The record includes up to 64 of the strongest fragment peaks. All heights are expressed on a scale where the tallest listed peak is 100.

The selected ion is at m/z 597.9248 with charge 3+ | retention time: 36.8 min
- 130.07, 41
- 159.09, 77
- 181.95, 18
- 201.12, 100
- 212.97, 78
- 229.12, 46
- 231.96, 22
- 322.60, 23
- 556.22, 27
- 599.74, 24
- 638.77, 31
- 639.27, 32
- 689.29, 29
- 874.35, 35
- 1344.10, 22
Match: VEWTSDTVDNEHM(+15.99)GR (90%)
Modifications: oxidation on M13
Mass error: -0.2 ppm
Intensity explained: 58%
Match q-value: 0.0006
Order taken from the database: V1-E2, S5-V8, D9-R15
Peak identities:
y7 874.35
y11++ 638.77
y12++ 689.29
b2 229.12
a2 201.12
Imm-W 159.09
y11++ iso1 639.27

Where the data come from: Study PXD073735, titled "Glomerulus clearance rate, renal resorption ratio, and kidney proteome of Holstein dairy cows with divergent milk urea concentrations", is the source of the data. Species of origin: Bos taurus. Sample details: strain: German Holstein; material: kidney cortex and medulla; medium: total mixed ration, 15% crude protein. The protein sample was treated with trypsin for digestion. The experiment used Q Exactive HF as its mass spectrometer.